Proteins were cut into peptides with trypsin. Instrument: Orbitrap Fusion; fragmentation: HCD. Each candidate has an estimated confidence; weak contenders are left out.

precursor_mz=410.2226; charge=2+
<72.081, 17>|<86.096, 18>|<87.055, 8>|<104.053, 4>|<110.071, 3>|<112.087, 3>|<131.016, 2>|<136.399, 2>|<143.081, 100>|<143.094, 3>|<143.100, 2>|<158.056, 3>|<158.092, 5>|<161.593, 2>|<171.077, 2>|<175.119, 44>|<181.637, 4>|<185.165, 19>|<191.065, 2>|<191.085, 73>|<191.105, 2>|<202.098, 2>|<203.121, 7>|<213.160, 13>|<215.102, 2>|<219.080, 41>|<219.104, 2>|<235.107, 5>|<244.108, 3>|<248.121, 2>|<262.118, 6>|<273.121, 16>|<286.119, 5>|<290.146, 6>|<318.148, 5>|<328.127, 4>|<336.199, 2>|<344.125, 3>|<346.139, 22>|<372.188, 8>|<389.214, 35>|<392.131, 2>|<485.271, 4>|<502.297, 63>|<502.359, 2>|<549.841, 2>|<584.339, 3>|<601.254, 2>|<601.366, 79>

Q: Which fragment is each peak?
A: 175.119 y(1); 290.146 y(2); 389.214 y(3); 502.297 y(4); 601.366 y(5); 219.080 b(2); 318.148 b(3); 158.092 y(1)-NH3; 273.121 y(2)-NH3; 372.188 y(3)-NH3; 485.271 y(4)-NH3; 584.339 y(5)-NH3; 191.085 a(2); 185.165 internal-VI-CO; 213.160 internal-VI; 215.102 internal-VD; 72.081 V immonium; 86.096 L/I immonium; 104.053 M immonium; 112.087 R-NH3 immonium

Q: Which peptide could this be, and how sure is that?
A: SMVIVDR (almost certain)

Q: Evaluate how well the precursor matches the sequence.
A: The error is -1.7 ppm relative to the theoretical m/z of 410.2233.